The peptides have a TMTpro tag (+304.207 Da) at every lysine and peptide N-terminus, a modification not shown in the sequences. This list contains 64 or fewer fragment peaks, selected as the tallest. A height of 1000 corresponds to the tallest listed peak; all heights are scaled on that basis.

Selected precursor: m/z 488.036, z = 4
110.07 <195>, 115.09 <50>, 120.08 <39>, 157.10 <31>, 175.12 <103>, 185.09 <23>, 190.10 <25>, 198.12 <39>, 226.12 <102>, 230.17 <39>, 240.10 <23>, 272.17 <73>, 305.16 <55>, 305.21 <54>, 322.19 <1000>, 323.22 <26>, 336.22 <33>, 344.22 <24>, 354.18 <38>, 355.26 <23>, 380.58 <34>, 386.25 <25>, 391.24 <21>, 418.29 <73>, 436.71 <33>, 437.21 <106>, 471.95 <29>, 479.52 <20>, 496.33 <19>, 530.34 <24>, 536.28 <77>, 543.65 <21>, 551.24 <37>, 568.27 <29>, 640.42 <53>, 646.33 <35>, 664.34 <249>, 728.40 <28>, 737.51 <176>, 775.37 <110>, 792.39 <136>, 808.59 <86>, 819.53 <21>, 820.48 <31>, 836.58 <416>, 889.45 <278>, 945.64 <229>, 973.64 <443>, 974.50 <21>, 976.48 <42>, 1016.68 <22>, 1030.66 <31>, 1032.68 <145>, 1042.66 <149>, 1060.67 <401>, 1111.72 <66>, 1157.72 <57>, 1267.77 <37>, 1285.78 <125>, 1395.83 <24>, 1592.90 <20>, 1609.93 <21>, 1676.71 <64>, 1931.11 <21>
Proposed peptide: KVHSPQQVDFR
Certainty: 99%
Lower-ranked matches: none found
Modified residues: only the fixed ones | Theoretical neutral mass: 1948.1140 Da | Intensity explained: 84% | Backbone bonds with an ion: 10 of 10 | Order not shown by the fragments: none
Labelled peaks: y2 = 322.19, b3 = 973.64, b2 = 836.58, b4 = 1060.67, y7 = 889.45, y5 = 664.34, a3 = 945.64, imm. H = 110.07, b1 = 737.51, b4-H2O = 1042.66, a4 = 1032.68, y6 = 792.39, b6 = 1285.78, y6-NH3 = 775.37, y3 = 437.21, y1 = 175.12, PQ internal = 226.12, a2 = 808.59, y4 = 536.28, b5 = 1157.72, y2-NH3 = 305.16, cleaved tag = 305.21, y8 = 976.48, PQ-CO internal = 198.12, imm. F = 120.08, PQQ internal = 354.18, b6-H2O = 1267.77, y5-H2O = 646.33, y7-NH3++ = 436.71, SP-CO internal = 157.10, b7+++ = 471.95, PQQVD internal = 568.27, b7-H2O = 1395.83, SP internal = 185.09, b9-H2O = 1609.93

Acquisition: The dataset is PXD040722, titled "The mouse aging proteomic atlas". The biological material was derived from Mus musculus. Sample details: strain: C57BL/6J; genotype: wild type; mixed in run: ages 6, 15, 24 and 30 months. Digestion: trypsin. Measurements were performed with Orbitrap Fusion Lumos as the instrument.